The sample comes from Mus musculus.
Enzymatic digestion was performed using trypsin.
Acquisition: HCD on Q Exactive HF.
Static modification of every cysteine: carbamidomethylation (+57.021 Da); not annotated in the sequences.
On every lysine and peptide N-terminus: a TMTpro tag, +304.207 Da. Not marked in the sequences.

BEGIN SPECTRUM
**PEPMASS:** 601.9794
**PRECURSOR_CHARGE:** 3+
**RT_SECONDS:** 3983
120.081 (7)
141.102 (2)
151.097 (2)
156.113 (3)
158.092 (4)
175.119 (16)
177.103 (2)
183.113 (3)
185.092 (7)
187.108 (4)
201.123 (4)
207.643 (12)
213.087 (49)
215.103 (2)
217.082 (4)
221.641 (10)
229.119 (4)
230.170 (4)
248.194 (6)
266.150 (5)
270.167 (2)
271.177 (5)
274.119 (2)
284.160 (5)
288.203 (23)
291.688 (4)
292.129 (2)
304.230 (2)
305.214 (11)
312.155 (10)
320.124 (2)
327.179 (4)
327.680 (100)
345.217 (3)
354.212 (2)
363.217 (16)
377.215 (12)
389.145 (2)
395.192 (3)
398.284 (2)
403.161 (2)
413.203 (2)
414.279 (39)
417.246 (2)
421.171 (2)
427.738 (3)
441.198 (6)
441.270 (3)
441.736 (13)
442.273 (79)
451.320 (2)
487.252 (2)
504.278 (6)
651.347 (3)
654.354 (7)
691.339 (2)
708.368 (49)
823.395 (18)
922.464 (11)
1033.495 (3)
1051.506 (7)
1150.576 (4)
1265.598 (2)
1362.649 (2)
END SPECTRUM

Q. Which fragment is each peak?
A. 175.119 [y1]; 288.203 [y2]; 417.246 [y3]; 504.278 [y4]; 651.347 [y5]; 708.368 [y6]; 823.395 [y7]; 922.464 [y8]; 1051.506 [y9]; 1150.576 [y10]; 1265.598 [y11]; 1362.649 [y12]; 442.273 [b1]; 221.641 [b1²⁺]; 270.167 [b2²⁺]; 654.354 [b3]; 327.680 [b3²⁺]; 377.215 [b4²⁺]; 441.736 [b5²⁺]; 158.092 [y1-NH3]; 271.177 [y2-NH3]; 487.252 [y4-NH3]; 691.339 [y6-NH3]; 1033.495 [y9-H2O]; 414.279 [a1]; 185.092 [int PD-CO]; 187.108 [int DV-CO]; 201.123 [int VE-CO]; 213.087 [int PD]; 215.103 [int DV]; 217.082 [int SE]; 229.119 [int VE]; 274.119 [int GFS-H2O]; 292.129 [int GFS]; 312.155 [int PDV]; 320.124 [int DGF]; 421.171 [int GFSE]; 441.198 [int PDVE]; 120.081 [Imm-F]; 305.214 [cleaved tag]

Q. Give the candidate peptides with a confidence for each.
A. HPDVEVDGFSELR (confidence 99%)

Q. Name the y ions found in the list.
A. y1, y2, y3, y4, y5, y6, y7, y8, y9, y10, y11 and y12.

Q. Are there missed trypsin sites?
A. None were missed.